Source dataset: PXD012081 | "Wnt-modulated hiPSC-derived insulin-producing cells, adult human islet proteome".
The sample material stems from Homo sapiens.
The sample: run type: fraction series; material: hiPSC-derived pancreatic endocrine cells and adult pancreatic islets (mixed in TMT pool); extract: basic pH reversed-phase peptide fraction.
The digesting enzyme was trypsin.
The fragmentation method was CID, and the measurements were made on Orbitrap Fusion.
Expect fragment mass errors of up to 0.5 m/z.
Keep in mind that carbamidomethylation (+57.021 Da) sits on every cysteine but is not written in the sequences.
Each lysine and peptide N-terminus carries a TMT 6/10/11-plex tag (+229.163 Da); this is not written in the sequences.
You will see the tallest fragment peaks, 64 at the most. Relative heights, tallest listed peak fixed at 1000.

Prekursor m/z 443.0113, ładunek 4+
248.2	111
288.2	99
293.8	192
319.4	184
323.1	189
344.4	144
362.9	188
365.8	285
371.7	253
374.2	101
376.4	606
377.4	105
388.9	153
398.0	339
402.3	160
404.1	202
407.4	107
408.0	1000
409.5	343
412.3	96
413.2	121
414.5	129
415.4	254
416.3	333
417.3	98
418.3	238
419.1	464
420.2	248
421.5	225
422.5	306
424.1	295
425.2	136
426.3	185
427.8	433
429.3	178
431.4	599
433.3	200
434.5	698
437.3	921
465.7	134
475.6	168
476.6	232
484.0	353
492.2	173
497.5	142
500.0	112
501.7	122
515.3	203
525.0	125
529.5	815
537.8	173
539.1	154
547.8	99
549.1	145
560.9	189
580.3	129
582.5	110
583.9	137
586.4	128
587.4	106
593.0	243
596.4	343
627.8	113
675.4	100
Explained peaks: 288.2 (y(2)), 402.3 (y(6)++), 416.3 (y(3)), 417.3 (y(3) isotope), 419.1 (b(6)+++ or b(3)++), 484.0 (b(4)++), 515.3 (y(4)), 547.8 (b(5)++), 627.8 (b(6)++), 675.4 (y(5))
Proposed peptide: KHLEQCVQLR
Est. probability: 99%
Other contenders: none
Mods: only the fixed ones; Calculated mass: 1768.0184 Da; Matched intensity: 13%; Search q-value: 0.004; Protein match: Triple functional domain protein (TRIO, O75962); Taxon: Homo sapiens; Precursor neutral mass: 1768.016 Da; Residues the ladder does not order: K1-E4, L9-R10